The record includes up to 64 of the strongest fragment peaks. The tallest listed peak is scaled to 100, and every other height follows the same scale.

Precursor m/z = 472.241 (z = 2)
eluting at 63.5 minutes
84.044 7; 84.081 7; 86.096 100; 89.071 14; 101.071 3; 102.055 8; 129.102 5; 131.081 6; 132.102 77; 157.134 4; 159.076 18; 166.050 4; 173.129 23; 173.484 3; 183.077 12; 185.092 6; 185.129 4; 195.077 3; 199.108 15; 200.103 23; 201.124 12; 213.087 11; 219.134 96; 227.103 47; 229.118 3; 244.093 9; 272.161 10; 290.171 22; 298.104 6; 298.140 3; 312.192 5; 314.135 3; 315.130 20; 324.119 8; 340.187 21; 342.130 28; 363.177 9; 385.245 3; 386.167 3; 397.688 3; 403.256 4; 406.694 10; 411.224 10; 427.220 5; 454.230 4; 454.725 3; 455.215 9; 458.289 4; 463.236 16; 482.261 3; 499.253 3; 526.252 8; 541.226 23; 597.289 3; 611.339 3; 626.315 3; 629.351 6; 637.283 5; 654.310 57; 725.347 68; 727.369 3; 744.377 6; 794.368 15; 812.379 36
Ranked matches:
#1 AQDPEIASL (0.99)
PTMs: none | Chemical formula: C40H66N10O16 | Matched intensity: 86% | Backbone bonds with an ion: 6 of 8 | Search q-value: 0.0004 | Source protein: Protein C10 (C12orf57, Q99622) | Position in protein: 90-98 | Stretches of unproven order: A1-Q2, P4-E5
Identified fragments: 84.044 = imm E-H2O, 86.096 = imm L/I, 101.071 = imm Q, 102.055 = imm E, 131.081 = internal AS-CO, 132.102 = y(1), 157.134 = internal IA-CO, 159.076 = internal AS, 183.077 = b(2)-NH3, 185.092 = internal DP-CO, 185.129 = internal IA, 199.108 = internal PE-CO, 200.103 = b(2), 201.124 = y(2)-H2O, 213.087 = internal DP, 219.134 = y(2), 227.103 = internal PE, 244.093 = internal QD, 272.161 = y(3)-H2O, 290.171 = y(3), 298.104 = b(3)-NH3, 315.130 = b(3), 324.119 = internal DPE-H2O, 340.187 = internal PEI, 342.130 = internal DPE, 385.245 = y(4)-H2O, 403.256 = y(4), 411.224 = internal PEIA, 455.215 = internal DPEI, 463.236 = p-H2O^2+, 541.226 = b(5), 611.339 = y(6)-H2O, 626.315 = a(6), 629.351 = y(6), 637.283 = b(6)-NH3, 654.310 = b(6), 725.347 = b(7), 744.377 = y(7), 794.368 = b(8)-H2O, 812.379 = b(8)

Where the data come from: Sample source (organism): Homo sapiens. Experimental condition: run type: fraction series; strain: SK-N-MC expressing HLA-A*02:01; material: cells; health: Ewing sarcoma; treatment: interferon gamma; dose: 100 IU/mL; time: 24 h; extract: HLA class I peptides (bb7.2 immunoprecipitation); fraction: 7. Data were acquired on peptides that had not been treated with a protease. Instrument: Orbitrap Fusion; fragmentation: HCD.